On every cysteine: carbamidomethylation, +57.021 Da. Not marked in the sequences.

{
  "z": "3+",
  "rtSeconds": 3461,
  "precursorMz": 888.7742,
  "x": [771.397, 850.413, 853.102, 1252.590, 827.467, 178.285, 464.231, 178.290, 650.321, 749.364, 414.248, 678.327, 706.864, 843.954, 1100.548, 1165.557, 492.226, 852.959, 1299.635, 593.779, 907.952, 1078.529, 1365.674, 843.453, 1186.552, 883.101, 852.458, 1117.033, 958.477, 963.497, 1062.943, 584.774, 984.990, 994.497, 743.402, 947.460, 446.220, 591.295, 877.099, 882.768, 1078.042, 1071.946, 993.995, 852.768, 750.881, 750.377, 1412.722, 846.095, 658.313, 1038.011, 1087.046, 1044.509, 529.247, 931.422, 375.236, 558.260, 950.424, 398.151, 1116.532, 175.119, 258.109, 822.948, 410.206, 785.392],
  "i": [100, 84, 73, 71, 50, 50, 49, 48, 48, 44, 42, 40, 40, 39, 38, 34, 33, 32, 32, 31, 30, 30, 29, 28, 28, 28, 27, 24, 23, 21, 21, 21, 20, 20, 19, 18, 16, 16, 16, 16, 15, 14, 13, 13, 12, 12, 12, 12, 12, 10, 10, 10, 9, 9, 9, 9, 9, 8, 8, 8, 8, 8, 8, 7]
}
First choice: RNLCNIPCSALLSSDITASVNCAK
Probability correct: 99%
PTMs: only the fixed ones; Mass error: +6.7 ppm; Intensity explained: 59%; Cleavages seen: 14 of 23; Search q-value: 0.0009; Protein's organism: Gallus gallus; Measured neutral mass: 2663.301 Da; Cleavage: one end was not made by the enzyme
Assignments:
492.226,y4
591.295,y5
678.327,y6
749.364,y7
850.413,y8
963.497,y9
1078.529,y10
1165.557,y11
1252.590,y12
1365.674,y13
947.460,y18++
658.313,b5
771.397,b6
558.260,b9++
1186.552,b10
593.779,b10++
1299.635,b11
650.321,b11++
1412.722,b12
706.864,b12++
750.377,b13++
907.952,b16++
958.477,b17++
993.995,b18++
1087.046,b20++
584.774,b10-H2O++
984.990,b18-H2O++
1078.042,b20-H2O++
743.402,a6
882.768,prec-H2O+++
883.101,prec-NH3+++
529.247,internal-PCSAL
750.881,b13++ isotope
994.497,b18++ isotope

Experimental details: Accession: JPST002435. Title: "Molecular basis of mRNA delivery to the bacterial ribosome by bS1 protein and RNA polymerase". Sample from Escherichia coli. Experimental condition: fraction: peptide SEC fraction 8. The peptides result from digestion with trypsin. Note that the data were acquired on Orbitrap Fusion Lumos with HCD fragmentation.